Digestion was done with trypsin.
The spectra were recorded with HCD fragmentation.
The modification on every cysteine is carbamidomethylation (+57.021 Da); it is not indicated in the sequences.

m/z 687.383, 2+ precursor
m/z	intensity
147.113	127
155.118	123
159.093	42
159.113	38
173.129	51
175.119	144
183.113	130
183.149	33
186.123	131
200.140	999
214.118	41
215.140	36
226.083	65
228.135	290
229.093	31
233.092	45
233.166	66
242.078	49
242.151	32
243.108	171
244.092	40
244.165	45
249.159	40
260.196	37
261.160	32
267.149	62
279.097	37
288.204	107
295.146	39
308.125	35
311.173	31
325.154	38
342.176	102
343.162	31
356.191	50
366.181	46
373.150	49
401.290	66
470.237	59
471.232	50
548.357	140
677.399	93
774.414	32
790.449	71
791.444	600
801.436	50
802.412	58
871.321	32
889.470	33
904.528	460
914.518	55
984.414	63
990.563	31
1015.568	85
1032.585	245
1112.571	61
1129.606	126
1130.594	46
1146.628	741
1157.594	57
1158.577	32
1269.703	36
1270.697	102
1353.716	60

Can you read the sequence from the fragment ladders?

The precursor has m/z 687.383 and charge 2+, which gives a neutral mass of 1372.751 Da.

The y series is read from the C-terminus and starts from water plus a proton (19.018):
y1 175.119: +156.101 = R
y2 288.204: +113.085 = L/I
y3 401.290: +113.086 = L/I
y4 548.357: +147.067 = F
y5 677.399: +129.042 = E
y6 791.444: +114.045 = N
y7 904.528: +113.084 = L/I
y8 1032.585: +128.057 = Q
y9 1146.628: +114.043 = N
From the last y ion up to MH+: 227.13 = a gap that fits A + R, or L/I + N, or Q + V (order open)

The b series goes from the N-terminus, and its starting value is a proton (1.007):
b2 228.135: +227.128 = a gap that fits A + R, or L/I + N, or Q + V (order open)
b3 342.176: +114.041 = N
b4 470.237: +128.061 = Q

Together the steps give <gap 227.128>NQLNEFLLR, with each open stretch written as its mass. Any L could be I.

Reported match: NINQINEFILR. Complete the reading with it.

Gap 227.128 -> NI (227.127)
Whole peptide: calculated 1372.746 Da, measured 1372.751.

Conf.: secure, 99%
Marked peaks: y1 175.119 | a2 200.140 | internal NE-18 226.083 | b2 228.135 | internal FI-28 233.166 | internal QI 242.151 | internal NQ 243.108 | internal NE 244.092 | internal FI 261.160 | y2 288.204 | b3-17 325.154 | b3 342.176 | internal INQ 356.191 | y3 401.290 | b4 470.237 | y4 548.357 | y5 677.399 | y6-17 774.414 | y6 791.444 | y7 904.528 | y8-17 1015.568 | y8 1032.585 | y9-17 1129.606 | y9 1146.628